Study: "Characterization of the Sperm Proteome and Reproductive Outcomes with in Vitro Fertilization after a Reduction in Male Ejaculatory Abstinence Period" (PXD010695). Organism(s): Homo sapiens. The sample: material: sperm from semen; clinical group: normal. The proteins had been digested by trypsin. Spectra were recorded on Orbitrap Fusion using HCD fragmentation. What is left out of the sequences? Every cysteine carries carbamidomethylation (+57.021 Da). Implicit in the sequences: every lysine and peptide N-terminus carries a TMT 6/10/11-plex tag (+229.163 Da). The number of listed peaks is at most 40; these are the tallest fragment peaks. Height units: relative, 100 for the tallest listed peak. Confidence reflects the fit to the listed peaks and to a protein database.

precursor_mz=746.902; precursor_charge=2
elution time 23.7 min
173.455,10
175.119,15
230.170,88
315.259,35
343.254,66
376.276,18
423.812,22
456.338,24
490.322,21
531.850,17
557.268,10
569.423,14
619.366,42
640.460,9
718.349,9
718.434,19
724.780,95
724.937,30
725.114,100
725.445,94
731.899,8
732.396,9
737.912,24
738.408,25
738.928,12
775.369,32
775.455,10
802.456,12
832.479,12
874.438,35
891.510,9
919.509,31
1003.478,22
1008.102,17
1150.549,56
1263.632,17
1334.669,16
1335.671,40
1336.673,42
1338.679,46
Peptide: LFEVGGSPSNTR
Est. probability: 0.99
Mods: only the fixed ones; Formula: C62[13C]4H106N17[15N]O21; Intensity explained: 42%; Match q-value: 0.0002; Source protein: Serine/threonine-protein phosphatase 2B catalytic subunit gamma isoform (PPP3CC, P48454); Residues: 97-108; Species: Homo sapiens; Measured neutral mass: 1491.789 Da; Order taken from the database: P8-T11
Matched peaks:
173.455,10 unassigned
175.119,15 y1+
230.170,88 cleaved tag
315.259,35 a1+
343.254,66 b1+
376.276,18 unassigned
423.812,22 unassigned
456.338,24 unassigned
490.322,21 b2+
531.850,17 unassigned
557.268,10 y5-NH3+
569.423,14 unassigned
619.366,42 b3+
640.460,9 unassigned
718.349,9 y7+
718.434,19 b4+
724.780,95 unassigned
724.937,30 unassigned
725.114,100 unassigned
725.445,94 unassigned
731.899,8 unassigned
732.396,9 unassigned
737.912,24 unassigned
738.408,25 unassigned
738.928,12 unassigned
775.369,32 y8+
775.455,10 b5+
802.456,12 unassigned
832.479,12 b6+
874.438,35 y9+
891.510,9 a7+
919.509,31 b7+
1003.478,22 y10+
1008.102,17 unassigned
1150.549,56 y11+
1263.632,17 unassigned
1334.669,16 unassigned
1335.671,40 unassigned
1336.673,42 unassigned
1338.679,46 unassigned